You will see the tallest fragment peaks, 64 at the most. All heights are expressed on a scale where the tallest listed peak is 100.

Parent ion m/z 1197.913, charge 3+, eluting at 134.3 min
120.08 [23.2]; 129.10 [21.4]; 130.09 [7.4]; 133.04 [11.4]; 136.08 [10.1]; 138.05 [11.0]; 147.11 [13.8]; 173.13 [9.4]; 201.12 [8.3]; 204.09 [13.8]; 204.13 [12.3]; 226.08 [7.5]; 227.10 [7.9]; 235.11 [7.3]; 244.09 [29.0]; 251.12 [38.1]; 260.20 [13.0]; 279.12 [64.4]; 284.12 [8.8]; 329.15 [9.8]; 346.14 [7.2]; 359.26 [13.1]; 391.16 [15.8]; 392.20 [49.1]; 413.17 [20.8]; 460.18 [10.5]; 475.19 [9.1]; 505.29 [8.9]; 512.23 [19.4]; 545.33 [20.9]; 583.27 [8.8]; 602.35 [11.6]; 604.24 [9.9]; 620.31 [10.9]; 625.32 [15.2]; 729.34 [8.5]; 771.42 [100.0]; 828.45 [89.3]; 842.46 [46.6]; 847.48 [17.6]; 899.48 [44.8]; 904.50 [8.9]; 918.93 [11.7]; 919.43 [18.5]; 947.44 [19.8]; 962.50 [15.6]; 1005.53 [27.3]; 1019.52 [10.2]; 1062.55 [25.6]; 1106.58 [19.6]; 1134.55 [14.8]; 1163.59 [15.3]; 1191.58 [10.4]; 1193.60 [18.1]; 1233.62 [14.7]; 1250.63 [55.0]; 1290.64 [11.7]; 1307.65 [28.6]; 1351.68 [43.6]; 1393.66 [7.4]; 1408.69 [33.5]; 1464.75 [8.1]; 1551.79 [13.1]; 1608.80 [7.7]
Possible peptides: none found

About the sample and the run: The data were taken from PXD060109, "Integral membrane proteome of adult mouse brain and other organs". Sampled organism(s): Mus musculus. Experimental condition: genotype: wild type; material: skeletal muscle; extract: integral membrane fraction (carbonate-extracted); time: adult. Cleavage enzyme: trypsin.